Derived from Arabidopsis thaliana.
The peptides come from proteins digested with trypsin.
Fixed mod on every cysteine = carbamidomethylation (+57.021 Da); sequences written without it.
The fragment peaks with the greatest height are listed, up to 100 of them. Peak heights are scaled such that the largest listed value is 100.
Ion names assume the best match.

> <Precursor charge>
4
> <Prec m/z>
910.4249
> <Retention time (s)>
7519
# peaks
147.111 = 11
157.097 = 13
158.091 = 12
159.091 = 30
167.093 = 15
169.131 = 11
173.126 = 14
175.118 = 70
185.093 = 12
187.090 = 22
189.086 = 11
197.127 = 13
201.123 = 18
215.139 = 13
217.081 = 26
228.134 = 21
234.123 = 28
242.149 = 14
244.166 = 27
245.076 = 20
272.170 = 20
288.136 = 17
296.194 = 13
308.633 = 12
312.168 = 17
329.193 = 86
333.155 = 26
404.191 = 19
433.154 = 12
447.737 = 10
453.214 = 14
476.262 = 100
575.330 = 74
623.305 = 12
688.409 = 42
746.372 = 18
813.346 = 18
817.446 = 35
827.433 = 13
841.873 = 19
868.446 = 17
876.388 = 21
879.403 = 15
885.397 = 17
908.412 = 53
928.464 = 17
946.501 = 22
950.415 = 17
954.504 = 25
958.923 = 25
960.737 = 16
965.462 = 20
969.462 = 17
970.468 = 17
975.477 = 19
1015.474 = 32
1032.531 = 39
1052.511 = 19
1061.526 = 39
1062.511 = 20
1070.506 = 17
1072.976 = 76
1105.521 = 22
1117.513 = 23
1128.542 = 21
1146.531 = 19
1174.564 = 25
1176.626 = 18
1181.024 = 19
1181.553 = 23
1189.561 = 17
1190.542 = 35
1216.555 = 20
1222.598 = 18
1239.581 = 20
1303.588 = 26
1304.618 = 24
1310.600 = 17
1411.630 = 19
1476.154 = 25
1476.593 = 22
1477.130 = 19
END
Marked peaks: y1-NH3 at 158.091, y1 at 175.118, a2 at 189.086, b2 at 217.081, internal ED at 245.076, y3-NH3 at 312.168, y3 at 329.193, b4 at 433.154, y4 at 476.262, y5 at 575.330, y6 at 688.409, y7 at 817.446, b15²⁺ at 841.873, b16-H2O²⁺ at 876.388, b16²⁺ at 885.397, b8 at 908.412, y8 at 946.501, b17-NH3²⁺ at 950.415, b17²⁺ at 958.923, y17-NH3²⁺ at 970.468, b18²⁺ at 1015.474, y9 at 1061.526, b19²⁺ at 1072.976, b20²⁺ at 1146.531, b21-H2O²⁺ at 1181.024, b22-H2O²⁺ at 1216.555, b11 at 1239.581, b12 at 1310.600, b25²⁺ at 1411.630, b26²⁺ at 1476.154
Candidate: SESEVYGRPPHAEDQSFLDFSAQDEEIVFPGR (confidence 99%)
Chemical formula: C160H232N42O56
Monoisotopic mass: 3637.6597 Da
Share of listed intensity explained: 50%
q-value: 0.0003
Precursor neutral mass: 3637.670 Da
Order not fixed by the main ion series: S1-E2, S3-E4, V5-R8, P9-H11, E13-Q15, S21-Q23, P30-G31